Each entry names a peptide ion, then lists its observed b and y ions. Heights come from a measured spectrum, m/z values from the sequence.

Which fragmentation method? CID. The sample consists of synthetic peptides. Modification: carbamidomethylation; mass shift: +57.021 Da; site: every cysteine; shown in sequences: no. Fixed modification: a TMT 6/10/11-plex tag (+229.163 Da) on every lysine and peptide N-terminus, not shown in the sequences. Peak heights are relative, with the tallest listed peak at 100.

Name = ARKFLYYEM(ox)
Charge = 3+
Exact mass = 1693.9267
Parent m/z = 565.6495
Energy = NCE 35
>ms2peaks
458.159 33 <y3>
619.395 33 <b6^2+>
700.926 33 <b7^2+>
765.448 100 <b8^2+>

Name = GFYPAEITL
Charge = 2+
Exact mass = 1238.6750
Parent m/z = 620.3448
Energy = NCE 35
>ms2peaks
233.150 39 <y2>
346.234 9 <y3>
546.313 48 <y5>
597.323 30 <b3>
643.366 22 <y6>
765.413 9 <b5>
894.456 48 <b6>
1007.540 100 <b7>

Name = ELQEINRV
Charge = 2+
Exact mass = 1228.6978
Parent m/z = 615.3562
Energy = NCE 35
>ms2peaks
274.187 3 <y2>
359.213 48 <b1>
388.230 6 <y3>
472.297 20 <b2>
501.314 49 <y4>
556.817 100 <b7^2+>
600.355 30 <b3>
630.357 7 <y5>
729.398 98 <b4>
758.416 18 <y6>
842.482 37 <b5>
871.500 40 <y7>
956.525 17 <b6>

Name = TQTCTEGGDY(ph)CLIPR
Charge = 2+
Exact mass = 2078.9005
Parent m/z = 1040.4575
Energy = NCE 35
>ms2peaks
331.218 5 <b1>
385.256 8 <y3>
459.276 17 <b2>
498.340 5 <y4>
508.717 2 <y7^2+>
560.324 15 <b3>
630.260 3 <y10^2+>
658.370 10 <y5>
720.355 22 <b4>
760.799 5 <y12^2+>
811.323 28 <y13^2+>
821.402 49 <b5>
875.352 12 <y14^2+>
901.400 87 <y6>
950.445 74 <b6>
1007.467 70 <b7>
1016.427 15 <y7>
1064.488 11 <b8>
1073.449 16 <y8>
1130.470 77 <y9>
1179.515 100 <b9>
1259.513 9 <y10>
1360.560 17 <y11>
1422.545 8 <b10>
1520.591 4 <y12>
1582.575 3 <b11>
1621.639 14 <y13>
1695.659 11 <b12>
1808.743 51 <b13>
1905.796 6 <b14>

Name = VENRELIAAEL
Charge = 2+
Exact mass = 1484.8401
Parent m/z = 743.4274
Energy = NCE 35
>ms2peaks
329.239 3 <b1>
429.238 6 <b5^2+>
458.281 9 <b2>
485.780 10 <b6^2+>
542.322 19 <b7^2+>
572.324 1 <b3>
577.840 22 <b8^2+>
613.359 41 <b9^2+>
629.387 1 <y6>
677.880 100 <b10^2+>
728.425 1 <b4>
857.468 2 <b5>
914.531 1 <y8>
970.552 4 <b6>
1028.573 11 <y9>
1083.636 7 <b7>
1154.673 4 <b8>
1157.616 6 <y10>
1225.710 5 <b9>

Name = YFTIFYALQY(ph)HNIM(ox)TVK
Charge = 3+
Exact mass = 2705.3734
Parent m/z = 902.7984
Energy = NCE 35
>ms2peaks
376.276 60 <y1>
393.234 9 <b1>
475.344 14 <y2>
475.781 3 <y6^2+>
540.302 8 <b2>
544.310 19 <y7^2+>
576.392 29 <y3>
641.350 28 <b3>
665.825 21 <y8^2+>
723.427 27 <y4>
729.854 8 <y9^2+>
754.434 56 <b4>
786.396 35 <y10^2+>
821.915 19 <y11^2+>
836.511 26 <y5>
878.921 18 <b11^2+>
935.942 100 <b12^2+>
950.554 25 <y6>
976.981 16 <y13^2+>
992.484 75 <b13^2+>
1033.523 15 <y14^2+>
1064.565 32 <b6>
1066.002 26 <b14^2+>
1084.047 9 <y15^2+>
1087.613 16 <y7>
1116.526 5 <b15^2+>
1135.603 51 <b7>
1157.581 34 <y16^2+>
1166.060 5 <b16^2+>
1248.687 27 <b8>
1330.643 8 <y8>
1376.745 15 <b9>
1458.701 2 <y9>
1571.785 1 <y10>
1619.775 12 <b10>

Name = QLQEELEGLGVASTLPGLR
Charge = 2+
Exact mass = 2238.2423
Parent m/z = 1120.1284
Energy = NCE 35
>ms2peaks
345.224 6 <y3>
358.229 11 <b1>
442.277 26 <y4>
457.277 6 <y9^2+>
471.313 13 <b2>
555.361 8 <y5>
570.840 6 <y12^2+>
599.371 26 <b3>
656.409 8 <y6>
728.414 42 <b4>
743.441 19 <y7>
814.478 32 <y8>
857.457 36 <b5>
884.976 8 <y17^2+>
913.547 21 <y9>
941.518 25 <y18^2+>
970.541 100 <b6>
1083.652 32 <y11>
1099.583 75 <b7>
1140.674 92 <y12>
1156.605 23 <b8>
1269.689 89 <b9>
1326.710 28 <b10>
1382.800 30 <y14>
1425.779 49 <b11>
1496.816 11 <b12>
1511.843 47 <y15>
1583.848 8 <b13>
1640.885 28 <y16>
1684.896 2 <b14>
1768.944 11 <y17>
1797.980 11 <b15>
1882.028 26 <y18>